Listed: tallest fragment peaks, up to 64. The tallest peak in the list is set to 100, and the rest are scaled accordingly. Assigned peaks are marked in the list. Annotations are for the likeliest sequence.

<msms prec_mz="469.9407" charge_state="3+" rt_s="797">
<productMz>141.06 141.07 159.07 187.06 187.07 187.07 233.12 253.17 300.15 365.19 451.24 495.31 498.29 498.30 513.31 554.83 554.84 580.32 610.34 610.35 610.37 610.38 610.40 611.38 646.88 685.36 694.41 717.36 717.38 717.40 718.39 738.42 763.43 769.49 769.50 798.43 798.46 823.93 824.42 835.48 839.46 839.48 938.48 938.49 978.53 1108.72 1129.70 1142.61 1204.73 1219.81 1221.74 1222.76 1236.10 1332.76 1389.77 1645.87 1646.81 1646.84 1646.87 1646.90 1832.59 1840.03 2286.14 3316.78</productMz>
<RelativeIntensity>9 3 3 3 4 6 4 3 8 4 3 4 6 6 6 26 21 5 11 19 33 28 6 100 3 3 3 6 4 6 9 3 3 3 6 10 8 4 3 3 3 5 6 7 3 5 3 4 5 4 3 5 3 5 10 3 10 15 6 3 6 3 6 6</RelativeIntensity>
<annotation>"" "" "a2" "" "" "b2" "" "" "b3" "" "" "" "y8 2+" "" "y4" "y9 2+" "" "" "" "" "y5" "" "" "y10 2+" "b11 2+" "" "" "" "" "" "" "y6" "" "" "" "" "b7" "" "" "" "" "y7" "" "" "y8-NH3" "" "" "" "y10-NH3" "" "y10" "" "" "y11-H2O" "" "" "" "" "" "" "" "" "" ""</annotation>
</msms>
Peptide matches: {"GELIRTQPQRLP": "very high"}
Modifications: none
Molecular formula: C61H106N20O18
Calculated monoisotopic mass: 1406.7994 Da
Explained intensity: 43%
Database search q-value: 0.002
Protein: MyoD family inhibitor domain-containing protein (MDFIC, Q9P1T7)
Organism: Homo sapiens
Observed mass: 1406.800 Da

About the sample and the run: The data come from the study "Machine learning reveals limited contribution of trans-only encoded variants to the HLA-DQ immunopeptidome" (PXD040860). The sample was obtained from Homo sapiens. Experimental condition: run type: fraction series; strain: IHW09093; material: HLA-homozygous B lymphoblastoid cells; medium: RPMI with 15% fetal bovine serum and sodium pyruvate; extract: HLA-DQ-bound peptides (SPVL3 antibody affinity eluate); fraction: RP-HPLC fraction 19. Measurement was carried out with no protease digestion. Instrument = TripleTOF 5600.